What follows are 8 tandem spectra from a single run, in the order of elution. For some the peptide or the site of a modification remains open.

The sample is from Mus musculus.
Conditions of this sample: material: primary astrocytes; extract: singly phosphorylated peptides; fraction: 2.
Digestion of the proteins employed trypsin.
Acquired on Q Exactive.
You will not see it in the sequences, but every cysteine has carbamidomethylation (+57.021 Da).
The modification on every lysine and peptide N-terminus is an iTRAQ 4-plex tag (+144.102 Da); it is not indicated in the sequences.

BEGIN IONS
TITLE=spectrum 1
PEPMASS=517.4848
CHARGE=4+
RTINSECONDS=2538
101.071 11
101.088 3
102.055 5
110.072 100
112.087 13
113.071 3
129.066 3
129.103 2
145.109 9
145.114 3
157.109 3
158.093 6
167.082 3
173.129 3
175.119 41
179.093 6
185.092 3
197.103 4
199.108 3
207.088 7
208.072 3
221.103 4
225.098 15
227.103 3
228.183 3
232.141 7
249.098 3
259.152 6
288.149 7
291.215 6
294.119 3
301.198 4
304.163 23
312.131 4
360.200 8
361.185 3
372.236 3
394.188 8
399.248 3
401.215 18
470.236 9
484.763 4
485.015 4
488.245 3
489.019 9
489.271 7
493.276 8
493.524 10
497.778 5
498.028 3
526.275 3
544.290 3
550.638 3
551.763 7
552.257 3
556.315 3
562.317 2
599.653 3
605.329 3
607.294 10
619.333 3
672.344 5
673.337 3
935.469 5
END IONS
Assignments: 175.12 = y1, 304.16 = y2, 401.22 = y3, 259.15 = b1, 360.20 = b2, 544.29 = b4, 672.34 = b5, 157.11 = y1-H2O, 158.09 = y1-NH3, 470.24 = y4-H3PO4, 607.29 = y5-H3PO4, 935.47 = y8-H3PO4, 526.28 = b4-H2O, 551.76 = b9-H2O++, 552.26 = b9-NH3++, 167.08 = internal-PS-H2O, 185.09 = internal-PS, 197.10 = internal-HS-CO, 199.11 = internal-TP, 207.09 = internal-HS-H2O, 225.10 = internal-HS, 227.10 = internal-PE, 294.12 = internal-SHS-H2O, 312.13 = internal-SHS, 101.07 = Imm-Q, 102.06 = Imm-E, 110.07 = Imm-H, 112.09 = Imm-R-NH3, 145.11 = whole tag
Best candidate: NTPSQHSHSIQHS(ph)PER at M+1
Certainty: 0.70
Also possible: NTPSQHSHS(ph)IQHSPER at M+1 0.15
Localization is not certain.

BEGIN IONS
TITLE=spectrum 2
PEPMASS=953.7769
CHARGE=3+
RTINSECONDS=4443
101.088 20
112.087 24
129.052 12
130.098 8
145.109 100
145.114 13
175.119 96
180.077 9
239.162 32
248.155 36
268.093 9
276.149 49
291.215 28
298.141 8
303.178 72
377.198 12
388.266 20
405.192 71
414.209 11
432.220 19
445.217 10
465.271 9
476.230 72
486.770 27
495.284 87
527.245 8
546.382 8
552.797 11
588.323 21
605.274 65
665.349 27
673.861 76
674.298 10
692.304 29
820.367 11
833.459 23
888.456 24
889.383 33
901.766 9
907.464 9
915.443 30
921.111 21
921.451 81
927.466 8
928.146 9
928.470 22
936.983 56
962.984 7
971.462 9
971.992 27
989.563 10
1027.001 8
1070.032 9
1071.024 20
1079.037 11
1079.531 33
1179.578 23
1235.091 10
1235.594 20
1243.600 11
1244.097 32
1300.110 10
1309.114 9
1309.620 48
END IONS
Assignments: 175.12 = y1, 303.18 = y2, 432.22 = y3, 588.32 = y4, 989.56 = y6, 495.28 = y6++, 552.80 = y7++, 673.86 = y9++, 888.46 = y13++, 936.98 = y14++, 276.15 = b1, 405.19 = b2, 476.23 = b3, 605.27 = b4, 414.21 = y3-H2O, 486.77 = y6-NH3++, 665.35 = y9-NH3++, 928.47 = y14-NH3++, 971.99 = y15-NH3++, 1079.04 = y17-H3PO4++, 1243.60 = y20-H3PO4++, 674.30 = b5-H3PO4, 889.38 = b7-H3PO4, 248.16 = a1, 377.20 = a2, 921.11 = prec-H3PO4+++, 527.25 = internal-PTNVD, 112.09 = Imm-R-NH3, 145.11 = whole tag, 1244.10 = y20-H3PO4++ 13C
Best candidate: MQ(deam)AES(ph)QSPTNVDLEDKEREQR
Certainty: 0.90
Molecular formula: C107[13C]6H188N33[15N]2O47PS

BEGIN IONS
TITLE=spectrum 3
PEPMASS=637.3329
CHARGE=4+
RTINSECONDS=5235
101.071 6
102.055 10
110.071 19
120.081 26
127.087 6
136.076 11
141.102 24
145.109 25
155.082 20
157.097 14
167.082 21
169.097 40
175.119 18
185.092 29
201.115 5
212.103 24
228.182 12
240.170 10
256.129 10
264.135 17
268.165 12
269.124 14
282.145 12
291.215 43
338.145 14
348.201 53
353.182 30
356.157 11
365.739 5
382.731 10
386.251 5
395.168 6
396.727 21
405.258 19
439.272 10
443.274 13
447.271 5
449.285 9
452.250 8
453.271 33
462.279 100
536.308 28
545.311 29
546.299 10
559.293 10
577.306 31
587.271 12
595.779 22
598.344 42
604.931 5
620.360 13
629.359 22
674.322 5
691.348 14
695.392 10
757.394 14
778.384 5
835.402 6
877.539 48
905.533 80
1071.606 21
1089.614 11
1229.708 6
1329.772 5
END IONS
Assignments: 291.22 = y1, 405.26 = y2, 462.28 = y3, 577.31 = y4, 691.35 = y5, 778.38 = y6, 835.40 = y7, 595.78 = y12++, 598.34 = b4, 695.39 = b5, 348.20 = b5++, 396.73 = b6++, 905.53 = b7, 453.27 = b7++, 1089.61 = b9, 545.31 = b9++, 629.36 = b11++, 559.29 = y4-H2O, 674.32 = y5-NH3, 587.27 = y12-NH3++, 1071.61 = b9-H2O, 536.31 = b9-H2O++, 877.54 = a7, 127.09 = internal-PG-CO, 141.10 = internal-PA-CO, 155.08 = internal-PG, 157.10 = internal-PS-CO, 167.08 = internal-PS-H2O, 169.10 = internal-PA, 185.09 = internal-PS, 212.10 = internal-PGG, 256.13 = internal-SPA, 264.14 = internal-PSP-H2O, 268.17 = internal-PAV, 269.12 = internal-PGGG, 282.15 = internal-PSP, 353.18 = internal-PSPA, 356.16 = internal-PGGGS, 452.25 = internal-PSPAV, 102.06 = Imm-E, 145.11 = whole tag
Best candidate: RPAEPPLPSPAVPGGGSGSNN(deam)GNK
Certainty: 0.98
Molecular formula: C103[13C]6H176N32[15N]2O36; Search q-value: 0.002

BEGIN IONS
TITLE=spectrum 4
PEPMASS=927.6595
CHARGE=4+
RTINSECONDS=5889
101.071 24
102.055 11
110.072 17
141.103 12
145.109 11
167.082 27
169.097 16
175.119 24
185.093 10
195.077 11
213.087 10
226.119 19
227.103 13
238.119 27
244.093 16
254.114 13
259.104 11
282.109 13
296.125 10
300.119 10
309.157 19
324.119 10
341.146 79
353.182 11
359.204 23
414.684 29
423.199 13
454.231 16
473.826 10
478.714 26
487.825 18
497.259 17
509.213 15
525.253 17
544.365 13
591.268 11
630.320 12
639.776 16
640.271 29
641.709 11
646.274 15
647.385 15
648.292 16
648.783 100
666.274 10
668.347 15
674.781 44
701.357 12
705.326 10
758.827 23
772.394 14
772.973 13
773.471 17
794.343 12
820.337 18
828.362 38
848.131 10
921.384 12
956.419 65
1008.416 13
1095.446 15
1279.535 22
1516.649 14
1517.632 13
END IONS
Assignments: 175.12 = y1, 509.21 = y4, 646.27 = y5, 820.34 = y7, 921.38 = y8, 1008.42 = y9, 1095.45 = y10, 1279.54 = y12, 640.27 = y12++, 525.25 = b4, 828.36 = b7, 414.68 = b7++, 956.42 = b8, 478.71 = b8++, 591.27 = b10++, 648.78 = b11++, 705.33 = b12++, 674.78 = y13-H2O++, 1516.65 = y15-H2O, 1517.63 = y15-NH3, 758.83 = y15-H2O++, 794.34 = y16-H2O++, 639.78 = b11-H2O++, 497.26 = a4, 141.10 = internal-AP-CO, 167.08 = internal-SP-H2O, 169.10 = internal-AP, 185.09 = internal-SP, 226.12 = internal-QP, 244.09 = internal-DQ, 341.15 = internal-DQP, 353.18 = internal-PASP, 454.23 = internal-PQDL, 101.07 = Imm-Q, 110.07 = Imm-H, 145.11 = whole tag
Best candidate: AN(deam)GHSTDQPQDLLGNS(ph)LQAPASPSSSTSSHCSSR at M+1
Certainty: 0.90
Molecular formula: C142[13C]3H233N47[15N]O62PS

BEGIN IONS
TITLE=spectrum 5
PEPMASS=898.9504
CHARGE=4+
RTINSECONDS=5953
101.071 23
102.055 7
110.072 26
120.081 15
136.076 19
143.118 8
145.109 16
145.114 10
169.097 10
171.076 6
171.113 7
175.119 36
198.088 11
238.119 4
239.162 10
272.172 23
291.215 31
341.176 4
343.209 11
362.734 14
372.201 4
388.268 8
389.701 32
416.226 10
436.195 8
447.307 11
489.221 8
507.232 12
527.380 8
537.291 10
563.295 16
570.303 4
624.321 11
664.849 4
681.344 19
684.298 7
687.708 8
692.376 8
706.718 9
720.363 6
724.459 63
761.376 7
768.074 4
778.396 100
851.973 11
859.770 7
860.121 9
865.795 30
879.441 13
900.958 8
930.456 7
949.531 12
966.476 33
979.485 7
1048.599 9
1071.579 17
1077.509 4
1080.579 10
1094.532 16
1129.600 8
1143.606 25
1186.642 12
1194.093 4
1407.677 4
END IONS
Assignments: 175.12 = y1, 272.17 = y2, 343.21 = y3, 537.29 = y5, 624.32 = y6, 681.34 = y7, 341.18 = y7++, 778.40 = y8, 389.70 = y8++, 879.44 = y9, 966.48 = y10, 1094.53 = y11, 527.38 = b3, 900.96 = b14++, 761.38 = y8-NH3, 1077.51 = y11-NH3, 724.46 = b5-H3PO4, 362.73 = b5-H3PO4++, 851.97 = b14-H3PO4++, 1071.58 = b19-H3PO4++, 1143.61 = b21-H3PO4++, 143.12 = internal-GL-CO, 169.10 = internal-AP, 171.11 = internal-GL, 436.20 = internal-PGSGH, 507.23 = internal-PGSGHA, 101.07 = Imm-Q, 102.06 = Imm-E, 110.07 = Imm-H, 145.11 = whole tag
Best candidate: LLRQS(ph)PPLAGREEEPGLGDSGIQSTPGSGHAPR at M+2
Certainty: 0.90
Molecular formula: C146[13C]3H245N47[15N]O53P

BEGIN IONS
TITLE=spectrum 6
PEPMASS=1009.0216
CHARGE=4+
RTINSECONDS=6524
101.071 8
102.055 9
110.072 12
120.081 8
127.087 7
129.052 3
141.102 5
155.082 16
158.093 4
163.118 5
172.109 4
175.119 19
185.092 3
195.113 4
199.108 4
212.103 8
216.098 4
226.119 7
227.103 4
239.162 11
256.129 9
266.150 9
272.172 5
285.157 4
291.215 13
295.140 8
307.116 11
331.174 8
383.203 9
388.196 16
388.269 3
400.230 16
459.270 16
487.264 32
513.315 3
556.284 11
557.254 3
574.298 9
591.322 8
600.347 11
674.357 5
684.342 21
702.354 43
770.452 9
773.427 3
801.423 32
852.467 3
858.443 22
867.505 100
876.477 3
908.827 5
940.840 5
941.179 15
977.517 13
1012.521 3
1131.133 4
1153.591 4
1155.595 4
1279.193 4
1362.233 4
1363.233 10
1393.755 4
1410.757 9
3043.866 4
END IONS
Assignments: 175.12 = y1, 400.23 = y3, 513.32 = y4, 600.35 = y5, 770.45 = y7, 867.51 = y8, 1153.59 = y11, 331.17 = b2, 388.20 = b3, 487.26 = b4, 574.30 = b5, 702.35 = b6, 801.42 = b7, 858.44 = b8, 1012.52 = b10, 158.09 = y1-NH3, 383.20 = y3-NH3, 1362.23 = y25-H3PO4++, 1410.76 = y26-H3PO4++, 556.28 = b5-H2O, 684.34 = b6-H2O, 459.27 = a4, 674.36 = a6, 773.43 = a7, 127.09 = internal-GP-CO, 155.08 = internal-GP, 195.11 = internal-PP, 199.11 = internal-TP, 212.10 = internal-GPG, 216.10 = internal-SQ, 226.12 = internal-PQ, 227.10 = internal-PE, 256.13 = internal-PGT, 266.15 = internal-PPA, 285.16 = internal-QVG, 101.07 = Imm-Q, 102.06 = Imm-E
Best candidate: GEGVSQVGPGTPPAPES(ph)PRKPISGVQGNDPGISLPQR at M+2
Certainty: 0.50
Also possible: GEGVSQVGPGTPPAPESPRKPIS(ph)GVQGNDPGISLPQR at M+2 0.20; GEGVSQVGPGT(ph)PPAPESPRKPISGVQGNDPGISLPQR at M+2 0.15; something unlisted 0.15
Localization is not certain.

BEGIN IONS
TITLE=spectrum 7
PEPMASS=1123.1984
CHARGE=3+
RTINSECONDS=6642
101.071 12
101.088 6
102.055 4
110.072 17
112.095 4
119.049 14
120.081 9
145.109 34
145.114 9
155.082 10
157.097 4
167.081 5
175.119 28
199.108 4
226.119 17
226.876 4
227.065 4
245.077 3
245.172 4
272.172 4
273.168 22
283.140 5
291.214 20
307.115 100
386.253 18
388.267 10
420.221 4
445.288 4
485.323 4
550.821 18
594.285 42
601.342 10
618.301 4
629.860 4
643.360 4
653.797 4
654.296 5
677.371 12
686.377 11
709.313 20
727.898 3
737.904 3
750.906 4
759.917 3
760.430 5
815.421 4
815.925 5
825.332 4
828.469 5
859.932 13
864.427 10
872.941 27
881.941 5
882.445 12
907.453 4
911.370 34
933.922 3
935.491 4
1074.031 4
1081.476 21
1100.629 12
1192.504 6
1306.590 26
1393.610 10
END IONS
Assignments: 175.12 = y1, 420.22 = y4, 594.29 = y6, 709.31 = y7, 911.37 = y9, 1081.48 = y11, 1306.59 = y13, 653.80 = y13++, 1393.61 = y14, 273.17 = b1, 386.25 = b2, 485.32 = b3, 1100.63 = b7, 550.82 = b7++, 601.34 = b8++, 1192.50 = y12-NH3, 643.36 = b9-NH3++, 686.38 = b10-H3PO4++, 759.92 = b11-H3PO4++, 881.94 = b13-H3PO4++, 245.17 = a1, 226.12 = internal-PQ, 227.07 = internal-ED-H2O, 245.08 = internal-ED, 283.14 = internal-PQG, 101.07 = Imm-Q, 102.06 = Imm-E, 120.08 = Imm-F, 145.11 = whole tag, 654.30 = y13++ 13C, 882.45 = b13-H3PO4++ 13C
Best candidate: QLVNNKDTTS(ph)FEDISPQGISDDSSTGSR at M+1
Certainty: 0.60
Also possible: QLVNNKDTT(ph)SFEDISPQGISDDSSTGSR at M+1 0.35
Localization is not certain.

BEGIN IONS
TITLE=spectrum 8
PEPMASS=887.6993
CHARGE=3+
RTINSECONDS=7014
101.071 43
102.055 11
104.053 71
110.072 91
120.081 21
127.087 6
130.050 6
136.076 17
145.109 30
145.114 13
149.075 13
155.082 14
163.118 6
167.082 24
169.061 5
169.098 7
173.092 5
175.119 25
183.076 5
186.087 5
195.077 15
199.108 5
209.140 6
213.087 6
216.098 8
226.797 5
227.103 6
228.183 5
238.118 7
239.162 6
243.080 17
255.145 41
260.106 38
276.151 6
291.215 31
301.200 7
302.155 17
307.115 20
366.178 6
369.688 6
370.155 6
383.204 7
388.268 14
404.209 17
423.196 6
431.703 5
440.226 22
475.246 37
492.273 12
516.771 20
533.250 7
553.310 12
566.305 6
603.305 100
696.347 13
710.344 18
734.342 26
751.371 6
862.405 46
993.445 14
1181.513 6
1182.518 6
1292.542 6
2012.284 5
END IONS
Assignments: 255.15 = y2, 383.20 = y3, 440.23 = y4, 553.31 = y5, 276.15 = b1, 404.21 = b2, 475.25 = b3, 603.31 = b4, 734.34 = b5, 862.41 = b6, 993.45 = b7, 366.18 = y3-NH3, 423.20 = y4-NH3, 751.37 = y8-NH3, 1181.51 = y13-H3PO4, 186.09 = internal-QG, 216.10 = internal-SGA, 260.11 = internal-QM, 101.07 = Imm-Q, 104.05 = Imm-M, 110.07 = Imm-H, 145.11 = whole tag, 1182.52 = y13-H3PO4 13C
Best candidate: MQAQMQMQMQGGDS(ph)DSGALGQHV at M+2
Certainty: 0.50
Also possible: MQAQMQMQMQGGDSDS(ph)GALGQHV at M+2 0.35; MQAQMQMQMQ(deam)GGDS(ph)DSGALGQHV at M+1 0.10